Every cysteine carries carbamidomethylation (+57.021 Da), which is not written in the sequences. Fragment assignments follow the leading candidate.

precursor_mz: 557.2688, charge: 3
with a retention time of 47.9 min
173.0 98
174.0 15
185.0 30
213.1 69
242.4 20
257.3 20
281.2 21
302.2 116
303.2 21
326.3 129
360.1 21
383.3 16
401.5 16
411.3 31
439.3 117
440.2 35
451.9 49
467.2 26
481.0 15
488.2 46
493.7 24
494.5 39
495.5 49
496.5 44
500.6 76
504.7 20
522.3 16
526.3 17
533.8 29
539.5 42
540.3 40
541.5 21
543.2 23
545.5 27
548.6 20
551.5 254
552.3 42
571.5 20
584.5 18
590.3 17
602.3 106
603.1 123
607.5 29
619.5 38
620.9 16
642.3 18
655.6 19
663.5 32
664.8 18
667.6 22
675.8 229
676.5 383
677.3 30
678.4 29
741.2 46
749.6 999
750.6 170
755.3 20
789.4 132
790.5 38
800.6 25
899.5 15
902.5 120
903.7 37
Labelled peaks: [(173.0, "b2"), (302.2, "b3-H2O"), (439.3, "a4"), (451.9, "y8^2"), (467.2, "b4"), (495.5, "y9^2"), (551.5, "p-H2O^3"), (602.3, "y11^2"), (675.8, "y12^2"), (749.6, "y13^2"), (902.5, "y8"), (903.7, "y8 13C")]
Likeliest peptide: ATFFTISSHMGEVDK - 0.99
Theoretical neutral mass: 1668.7818 Da
Error: +1.7 ppm
Order taken from the database: A1-T2, T5-I6, S8-K15

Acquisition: The sample was sourced from Cutibacterium granulosum DSM 20700. The proteins were cleaved with trypsin. MS instrument: Orbitrap Fusion Lumos | fragmentation: CID. MS2 resolution: low (0.5 m/z tolerance).